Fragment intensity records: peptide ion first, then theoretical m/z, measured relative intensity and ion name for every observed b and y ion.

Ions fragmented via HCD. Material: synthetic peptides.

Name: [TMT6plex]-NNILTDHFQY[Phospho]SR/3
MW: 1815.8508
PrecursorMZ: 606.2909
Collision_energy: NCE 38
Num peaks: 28
175.119 36 y1
253.094 9 y3 2+
262.151 8 y2
344.213 12 b1
390.657 2 y5 2+
458.256 100 b2
459.187 38 y6 2+
505.181 21 y3
516.700 7 y7 2+
519.282 19 b7 2+
567.224 6 y8 2+
571.340 71 b3
592.817 3 b8 2+
623.766 4 y9 2+
633.239 41 y4
656.846 6 b9 2+
684.424 29 b4
737.330 1 y11 2+
778.361 2 b10 2+
780.308 75 y5
785.472 11 b5
821.877 2 b11 2+
900.499 56 b6
917.367 18 y6
1032.393 8 y7
1037.558 2 b7
1133.441 10 y8
1246.525 3 y9

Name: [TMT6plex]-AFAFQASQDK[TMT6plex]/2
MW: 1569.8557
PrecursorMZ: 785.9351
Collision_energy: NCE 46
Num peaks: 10
301.207 100 b1
376.276 40 y1
448.276 81 b2
519.313 60 b3
619.361 4 y3
666.381 21 b4
706.393 8 y4
794.440 14 b5
865.477 3 b6
905.489 1 y6

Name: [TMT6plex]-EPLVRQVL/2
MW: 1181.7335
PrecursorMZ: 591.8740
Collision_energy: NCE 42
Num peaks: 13
132.102 10 y1
231.170 12 y2
359.213 100 b1
412.771 46 y7 2+
456.266 22 b2
476.793 14 b6 2+
515.330 10 y4
526.327 4 b7 2+
569.350 89 b3
614.398 7 y5
668.418 35 b4
727.482 4 y6
824.535 81 y7

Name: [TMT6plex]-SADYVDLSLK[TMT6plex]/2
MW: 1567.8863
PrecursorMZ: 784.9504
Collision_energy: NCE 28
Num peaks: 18
317.202 18 b1
376.276 37 y1
388.239 8 b2
489.360 17 y2
503.266 100 b3
576.392 21 y3
666.330 18 b4
689.476 73 y4
765.398 22 b5
804.503 25 y5
880.425 74 b6
903.571 11 y6
993.509 12 b7
1066.635 46 y7
1080.541 11 b8
1181.661 9 y8
1193.625 5 b9
1252.699 7 y9

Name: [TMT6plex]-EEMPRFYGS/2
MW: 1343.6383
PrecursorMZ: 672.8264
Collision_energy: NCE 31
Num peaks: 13
163.071 7 y2
326.135 5 y3
359.213 17 b1
436.729 40 b5 2+
488.255 42 b2
510.263 13 b6 2+
591.794 12 b7 2+
619.296 58 b3
620.305 32 b8 2+
629.304 100 y5
726.357 26 y6
857.397 41 y7
986.440 38 y8

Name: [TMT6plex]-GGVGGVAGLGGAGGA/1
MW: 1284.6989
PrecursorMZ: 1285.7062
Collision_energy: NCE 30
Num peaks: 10
443.282 19 b3
557.324 20 b5
656.393 76 b6
727.430 100 b7
784.451 66 b8
897.536 52 b9
954.557 30 b10
1011.578 40 b11
1139.637 30 b13
1196.658 25 b14

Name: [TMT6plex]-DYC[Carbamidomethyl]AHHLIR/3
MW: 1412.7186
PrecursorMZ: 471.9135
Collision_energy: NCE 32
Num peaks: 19
175.119 44 y1
269.677 51 y4 2+
288.203 16 y2
338.206 21 y5 2+
345.197 13 b1
401.287 44 y3
438.697 9 b5 2+
453.740 4 y7 2+
507.227 14 b6 2+
508.260 11 b2
535.272 9 y8 2+
538.346 100 y4
563.769 12 b7 2+
620.311 4 b8 2+
668.291 39 b3
675.405 19 y5
739.328 64 b4
746.442 7 y6
876.387 31 b5

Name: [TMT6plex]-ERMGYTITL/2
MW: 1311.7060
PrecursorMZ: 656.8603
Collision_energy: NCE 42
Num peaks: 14
132.102 47 y1
233.150 94 y2
352.192 22 b4 2+
359.213 23 b1
433.723 33 b5 2+
484.247 100 b6 2+
515.314 10 b2
540.789 26 b7 2+
591.313 15 b8 2+
703.376 10 b4
866.439 26 b5
954.508 5 y8
967.487 51 b6
1080.571 6 b7

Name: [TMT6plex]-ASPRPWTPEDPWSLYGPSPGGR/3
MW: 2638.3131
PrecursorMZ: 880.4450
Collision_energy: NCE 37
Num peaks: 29
175.119 9 y1
301.207 6 b1
321.200 3 b4 2+
386.215 6 y4
388.239 5 b2
462.766 1 b6 2+
513.290 3 b7 2+
570.299 7 y6
626.338 7 b9 2+
627.321 14 y7
641.393 3 b4
683.851 100 b10 2+
732.378 5 b11 2+
790.384 14 y8
825.417 5 b12 2+
868.933 5 b13 2+
903.468 7 y9
925.475 4 b14 2+
990.500 11 y10
1007.007 1 b15 2+
1025.573 4 b7
1035.518 2 b16 2+
1176.580 3 y11
1233.108 2 b21 2+
1251.668 1 b9
1273.632 51 y12
1366.695 7 b10
1388.659 2 y13
1614.755 3 y15